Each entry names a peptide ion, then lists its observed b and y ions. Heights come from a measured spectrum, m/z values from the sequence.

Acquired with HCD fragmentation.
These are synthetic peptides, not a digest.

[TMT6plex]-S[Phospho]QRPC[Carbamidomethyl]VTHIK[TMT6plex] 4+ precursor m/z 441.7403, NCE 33
mz: 245.18, int: 0.05 (y2++)
mz: 313.71, int: 0.10 (y3++)
mz: 341.17, int: 0.14 (b3++)
mz: 361.88, int: 0.02 (y7+++)
mz: 364.24, int: 0.02 (y4++)
mz: 376.28, int: 1.00 (y1)
mz: 397.17, int: 0.08 (b1)
mz: 413.77, int: 0.01 (y5++)
mz: 413.91, int: 0.02 (y8+++)
mz: 425.87, int: 0.05 (b8+++)
mz: 456.60, int: 0.13 (y9+++)
mz: 469.71, int: 0.05 (b5++)
mz: 489.36, int: 0.49 (y2)
mz: 493.79, int: 0.03 (y6++)
mz: 519.24, int: 0.05 (b6++)
mz: 542.31, int: 0.12 (y7++)
mz: 569.77, int: 0.08 (b7++)
mz: 626.42, int: 0.05 (y3)
mz: 638.30, int: 0.06 (b8++)
mz: 681.33, int: 0.02 (b3)
mz: 727.47, int: 0.02 (y4)

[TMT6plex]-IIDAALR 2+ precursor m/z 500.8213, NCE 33
mz: 175.12, int: 0.58 (y1)
mz: 343.25, int: 0.21 (b1)
mz: 430.28, int: 1.00 (y4)
mz: 456.34, int: 0.11 (b2)
mz: 545.30, int: 0.05 (y5)
mz: 571.37, int: 0.79 (b3)
mz: 642.40, int: 0.21 (b4)
mz: 658.39, int: 0.21 (y6)
mz: 713.44, int: 0.53 (b5)
mz: 826.52, int: 0.16 (b6)

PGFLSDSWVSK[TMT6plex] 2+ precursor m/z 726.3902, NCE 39
mz: 155.08, int: 1.00 (b2)
mz: 302.15, int: 0.92 (b3)
mz: 376.28, int: 0.48 (y1)
mz: 415.23, int: 0.07 (b4)
mz: 463.31, int: 0.84 (y2)
mz: 502.27, int: 0.05 (b5)
mz: 562.38, int: 0.51 (y3)
mz: 617.29, int: 0.06 (b6)
mz: 704.33, int: 0.02 (b7)
mz: 748.46, int: 0.14 (y4)
mz: 835.49, int: 0.17 (y5)
mz: 950.51, int: 0.09 (y6)
mz: 1037.55, int: 0.11 (y7)
mz: 1150.63, int: 0.02 (y8)
mz: 1297.70, int: 0.05 (y9)

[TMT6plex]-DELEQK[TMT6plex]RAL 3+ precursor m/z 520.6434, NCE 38
mz: 132.10, int: 0.17 (y1)
mz: 203.14, int: 0.15 (y2)
mz: 345.20, int: 0.65 (b1)
mz: 358.75, int: 0.07 (y4++)
mz: 359.24, int: 0.08 (y3)
mz: 422.78, int: 0.67 (y5++)
mz: 474.24, int: 1.00 (b2)
mz: 487.30, int: 0.18 (y6++)
mz: 543.85, int: 0.49 (y7++)
mz: 587.32, int: 0.57 (b3)
mz: 601.35, int: 0.33 (b6++)
mz: 608.37, int: 0.61 (y8++)
mz: 679.40, int: 0.03 (b7++)
mz: 716.37, int: 0.42 (b4)
mz: 844.42, int: 0.04 (b5)

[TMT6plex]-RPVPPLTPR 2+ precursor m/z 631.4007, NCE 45
mz: 175.12, int: 0.81 (y1)
mz: 272.17, int: 0.51 (y2)
mz: 340.23, int: 0.58 (b4++)
mz: 373.22, int: 0.07 (y3)
mz: 386.27, int: 0.58 (b1)
mz: 388.75, int: 0.68 (b5++)
mz: 445.29, int: 0.25 (b6++)
mz: 483.32, int: 0.06 (b2)
mz: 486.30, int: 0.06 (y4)
mz: 582.39, int: 0.19 (b3)
mz: 583.36, int: 0.11 (y5)
mz: 680.41, int: 0.51 (y6)
mz: 779.48, int: 0.07 (y7)
mz: 876.53, int: 1.00 (y8)
mz: 889.58, int: 0.10 (b6)

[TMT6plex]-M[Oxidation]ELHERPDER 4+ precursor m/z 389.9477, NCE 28
mz: 175.12, int: 0.15 (y1)
mz: 258.62, int: 0.07 (y4++)
mz: 304.16, int: 0.81 (y2)
mz: 313.49, int: 0.81 (y7+++)
mz: 336.67, int: 0.15 (y5++)
mz: 351.18, int: 0.44 (y8+++)
mz: 377.21, int: 0.19 (b1)
mz: 401.20, int: 0.78 (y6++)
mz: 418.54, int: 0.04 (b8+++)
mz: 419.19, int: 0.04 (y3)
mz: 469.73, int: 1.00 (y7++)
mz: 506.25, int: 0.44 (b2)
mz: 516.24, int: 0.07 (y4)
mz: 526.27, int: 0.07 (y8++)
mz: 590.79, int: 0.04 (y9++)
mz: 619.33, int: 0.07 (b3)

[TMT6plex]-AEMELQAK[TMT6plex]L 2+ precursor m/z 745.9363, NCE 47
mz: 301.21, int: 0.64 (b1)
mz: 430.25, int: 1.00 (b2)
mz: 489.36, int: 0.18 (y2)
mz: 560.40, int: 0.15 (y3)
mz: 561.29, int: 0.40 (b3)
mz: 688.46, int: 0.08 (y4)
mz: 690.33, int: 0.76 (b4)
mz: 801.54, int: 0.04 (y5)
mz: 803.42, int: 0.21 (b5)
mz: 931.48, int: 0.13 (b6)
mz: 1002.51, int: 0.03 (b7)

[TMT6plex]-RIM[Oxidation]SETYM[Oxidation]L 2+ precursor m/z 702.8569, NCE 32
mz: 132.10, int: 0.07 (y1)
mz: 279.14, int: 0.58 (y2)
mz: 367.22, int: 0.03 (b4++)
mz: 386.27, int: 0.10 (b1)
mz: 431.74, int: 0.18 (b5++)
mz: 442.20, int: 0.11 (y3)
mz: 482.26, int: 0.26 (b6++)
mz: 499.36, int: 0.04 (b2)
mz: 543.25, int: 0.03 (y4)
mz: 563.79, int: 0.95 (b7++)
mz: 637.31, int: 1.00 (b8++)
mz: 733.42, int: 0.01 (b4)
mz: 862.47, int: 0.08 (b5)
mz: 963.51, int: 0.15 (b6)
mz: 1126.58, int: 0.21 (b7)
mz: 1273.61, int: 0.03 (b8)